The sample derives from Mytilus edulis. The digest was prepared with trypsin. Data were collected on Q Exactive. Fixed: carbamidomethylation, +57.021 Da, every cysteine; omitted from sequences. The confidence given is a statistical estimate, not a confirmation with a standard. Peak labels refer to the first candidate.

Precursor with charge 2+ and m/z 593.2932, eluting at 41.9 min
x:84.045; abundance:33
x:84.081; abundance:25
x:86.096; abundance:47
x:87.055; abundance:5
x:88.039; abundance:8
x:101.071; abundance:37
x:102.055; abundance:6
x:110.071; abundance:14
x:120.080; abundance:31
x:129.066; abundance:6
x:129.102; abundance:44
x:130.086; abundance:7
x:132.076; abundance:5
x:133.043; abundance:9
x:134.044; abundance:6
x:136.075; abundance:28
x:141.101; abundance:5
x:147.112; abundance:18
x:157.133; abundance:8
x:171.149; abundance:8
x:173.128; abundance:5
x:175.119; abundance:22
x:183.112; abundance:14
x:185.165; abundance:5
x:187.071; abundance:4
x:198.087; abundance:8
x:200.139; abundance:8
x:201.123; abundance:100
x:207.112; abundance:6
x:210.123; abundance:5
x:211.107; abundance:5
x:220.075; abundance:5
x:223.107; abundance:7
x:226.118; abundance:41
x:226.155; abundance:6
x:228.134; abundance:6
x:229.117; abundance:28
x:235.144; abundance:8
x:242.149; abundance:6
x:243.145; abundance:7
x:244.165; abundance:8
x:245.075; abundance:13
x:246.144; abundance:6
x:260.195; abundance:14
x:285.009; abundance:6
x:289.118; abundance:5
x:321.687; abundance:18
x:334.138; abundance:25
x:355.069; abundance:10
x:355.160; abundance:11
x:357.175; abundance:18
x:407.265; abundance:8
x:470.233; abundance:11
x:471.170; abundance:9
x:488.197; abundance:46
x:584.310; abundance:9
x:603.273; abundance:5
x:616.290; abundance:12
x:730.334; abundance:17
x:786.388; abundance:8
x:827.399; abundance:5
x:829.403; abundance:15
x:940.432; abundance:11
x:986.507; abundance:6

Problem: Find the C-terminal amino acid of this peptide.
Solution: D (aspartate).

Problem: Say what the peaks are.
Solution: 84.045 = imm E-H2O, 84.081 = imm K-NH3, 86.096 = imm L/I, 87.055 = imm N, 88.039 = a1, 101.071 = imm Q, 102.055 = imm E, 134.044 = y1, 201.123 = a2, 211.107 = b2-H2O, 229.117 = b2, 245.075 = y2-H2O, 355.160 = int PQE, 357.175 = b3, 470.233 = y8-H2O^2+, 471.170 = y4-NH3, 488.197 = y4, 616.290 = y5, 730.334 = y6, 829.403 = y7, 940.432 = y8-NH3

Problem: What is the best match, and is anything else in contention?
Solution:
#1 DLQVNKPQED (confidence 0.99)

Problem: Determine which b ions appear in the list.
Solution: b2 and b3.

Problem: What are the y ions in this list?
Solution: y1, y4, y5, y6 and y7.

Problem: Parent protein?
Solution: PLS3 (MEDL_23495, A0A8S3RSA0), residues 424 to 433.

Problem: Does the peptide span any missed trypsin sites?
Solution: None.